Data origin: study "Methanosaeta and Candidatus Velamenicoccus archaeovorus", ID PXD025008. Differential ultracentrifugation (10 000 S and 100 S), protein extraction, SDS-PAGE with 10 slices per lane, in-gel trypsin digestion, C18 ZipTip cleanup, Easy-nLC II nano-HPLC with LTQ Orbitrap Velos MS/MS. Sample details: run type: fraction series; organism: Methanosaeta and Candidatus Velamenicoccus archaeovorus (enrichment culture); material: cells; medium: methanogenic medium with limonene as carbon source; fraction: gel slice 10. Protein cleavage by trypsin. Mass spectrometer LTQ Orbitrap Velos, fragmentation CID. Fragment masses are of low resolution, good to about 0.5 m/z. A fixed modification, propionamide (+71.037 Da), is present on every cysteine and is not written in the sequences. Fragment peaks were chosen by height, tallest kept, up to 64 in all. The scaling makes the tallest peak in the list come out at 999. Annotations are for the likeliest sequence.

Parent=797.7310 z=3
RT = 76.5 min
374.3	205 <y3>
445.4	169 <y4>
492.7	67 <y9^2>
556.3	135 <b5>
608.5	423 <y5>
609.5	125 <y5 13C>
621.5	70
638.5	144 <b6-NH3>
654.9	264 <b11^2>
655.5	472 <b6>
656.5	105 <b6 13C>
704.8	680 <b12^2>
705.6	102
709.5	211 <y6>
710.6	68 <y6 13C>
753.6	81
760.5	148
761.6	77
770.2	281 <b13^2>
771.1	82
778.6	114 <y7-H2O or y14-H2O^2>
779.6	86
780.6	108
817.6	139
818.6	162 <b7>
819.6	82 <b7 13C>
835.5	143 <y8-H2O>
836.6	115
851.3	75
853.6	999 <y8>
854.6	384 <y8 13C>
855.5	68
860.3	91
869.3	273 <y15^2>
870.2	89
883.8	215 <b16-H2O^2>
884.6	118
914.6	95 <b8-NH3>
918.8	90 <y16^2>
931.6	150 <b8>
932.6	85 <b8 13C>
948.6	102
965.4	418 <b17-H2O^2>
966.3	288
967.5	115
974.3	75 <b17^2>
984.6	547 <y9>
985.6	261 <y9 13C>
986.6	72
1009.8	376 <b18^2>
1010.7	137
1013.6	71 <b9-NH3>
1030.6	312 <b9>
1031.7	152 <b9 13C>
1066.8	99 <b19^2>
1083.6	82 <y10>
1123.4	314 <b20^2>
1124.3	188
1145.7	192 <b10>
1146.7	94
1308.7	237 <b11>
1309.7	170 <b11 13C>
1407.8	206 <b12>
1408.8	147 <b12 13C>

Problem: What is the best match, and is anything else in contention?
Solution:
1. VDNNLVYLVDYVMGSTYANLK (prob. 99%)

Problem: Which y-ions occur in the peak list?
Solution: y3, y4, y5, y6, y8, y9, y10, y15 and y16.